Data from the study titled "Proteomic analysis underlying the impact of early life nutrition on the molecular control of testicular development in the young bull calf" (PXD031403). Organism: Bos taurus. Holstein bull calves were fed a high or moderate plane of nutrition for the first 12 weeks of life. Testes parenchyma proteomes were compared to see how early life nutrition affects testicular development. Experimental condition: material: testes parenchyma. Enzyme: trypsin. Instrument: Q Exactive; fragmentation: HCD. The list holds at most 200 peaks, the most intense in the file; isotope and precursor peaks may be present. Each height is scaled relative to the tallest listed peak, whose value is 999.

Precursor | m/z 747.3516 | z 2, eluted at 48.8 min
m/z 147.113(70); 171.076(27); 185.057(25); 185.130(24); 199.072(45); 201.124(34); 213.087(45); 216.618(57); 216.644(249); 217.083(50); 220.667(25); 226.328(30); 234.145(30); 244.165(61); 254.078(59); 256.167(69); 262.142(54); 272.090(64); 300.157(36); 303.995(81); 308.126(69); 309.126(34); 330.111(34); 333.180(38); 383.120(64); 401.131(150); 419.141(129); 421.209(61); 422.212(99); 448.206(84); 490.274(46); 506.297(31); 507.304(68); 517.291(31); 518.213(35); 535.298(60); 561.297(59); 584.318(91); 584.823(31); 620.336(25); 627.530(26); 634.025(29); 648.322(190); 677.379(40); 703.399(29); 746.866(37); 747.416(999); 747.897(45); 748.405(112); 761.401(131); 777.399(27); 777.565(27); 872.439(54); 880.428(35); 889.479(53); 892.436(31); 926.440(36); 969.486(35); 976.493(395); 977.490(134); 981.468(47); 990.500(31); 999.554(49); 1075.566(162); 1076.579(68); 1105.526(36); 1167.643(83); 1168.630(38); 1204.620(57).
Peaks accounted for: [(147.113, "y1"), (185.057, "b2-H2O"), (199.072, "SE-H2O internal"), (201.124, "LS internal"), (217.083, "SE internal"), (262.142, "y2"), (272.090, "b3-H2O"), (300.157, "IDA internal"), (333.180, "y3"), (401.131, "b4-H2O"), (419.141, "b4"), (448.206, "y4"), (518.213, "b5"), (561.297, "y5"), (648.322, "y6"), (761.401, "y7"), (872.439, "y8-NH3"), (889.479, "y8"), (976.493, "y9"), (977.490, "y9 iso1"), (1075.566, "y10"), (1204.620, "y11")]
Ranked matches:
1. DSSEVSQLSIDADK (firm, 99%)
Chemical formula: C60H100N16O28
Explained intensity: 38%
Backbone bonds with an ion: 11 of 13
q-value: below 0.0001
Protein match: Serine/threonine-protein kinase 10 (STK10, E1BK52)
Residues the ladder does not order: D1-S3